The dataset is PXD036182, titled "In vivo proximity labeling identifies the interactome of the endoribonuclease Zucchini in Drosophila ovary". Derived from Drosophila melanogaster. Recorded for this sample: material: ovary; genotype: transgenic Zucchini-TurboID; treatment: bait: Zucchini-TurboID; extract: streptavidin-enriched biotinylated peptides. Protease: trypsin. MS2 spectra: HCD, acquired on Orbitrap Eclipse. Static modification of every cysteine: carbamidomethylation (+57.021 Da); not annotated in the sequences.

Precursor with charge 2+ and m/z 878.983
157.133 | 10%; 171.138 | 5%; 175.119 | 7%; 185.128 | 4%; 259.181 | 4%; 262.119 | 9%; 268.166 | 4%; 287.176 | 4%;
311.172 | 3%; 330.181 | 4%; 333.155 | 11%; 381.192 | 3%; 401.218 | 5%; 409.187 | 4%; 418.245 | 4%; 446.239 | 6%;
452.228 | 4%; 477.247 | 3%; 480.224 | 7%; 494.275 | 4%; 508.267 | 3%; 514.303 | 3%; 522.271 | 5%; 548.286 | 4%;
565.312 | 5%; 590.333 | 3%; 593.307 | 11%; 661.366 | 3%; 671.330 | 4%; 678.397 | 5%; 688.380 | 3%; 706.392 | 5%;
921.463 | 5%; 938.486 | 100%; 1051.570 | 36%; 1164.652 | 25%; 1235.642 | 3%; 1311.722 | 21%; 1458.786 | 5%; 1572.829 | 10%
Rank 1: AIGGFFLLPAVYFWR
Confidence: 0.99
Chemical formula: C91H125N19O17; Theoretical neutral mass: 1755.9501 Da; Matched intensity: 79%; Bond coverage: 9 of 14; From protein: RE54691p (Dmel\CG3803, Q9W1F5); Location: 136-150; Protein's organism: Drosophila melanogaster; Observed mass: 1755.951 Da; Order not shown by the fragments: A1-I2, P9-V11, F13-W14
Labelled peaks: [(157.133, "a2+"), (175.119, "y1+"), (185.128, "b2+"), (262.119, "GGF internal"), (268.166, "PAV internal"), (409.187, "GGFF internal"), (418.245, "a5+"), (446.239, "b5+"), (508.267, "y3+"), (565.312, "a6+"), (593.307, "b6+"), (671.330, "y4+"), (678.397, "a7+"), (688.380, "b7-H2O+"), (706.392, "b7+"), (921.463, "y7-NH3+"), (938.486, "y7+"), (1051.570, "y8+"), (1164.652, "y9+"), (1311.722, "y10+"), (1458.786, "y11+"), (1572.829, "y13+")]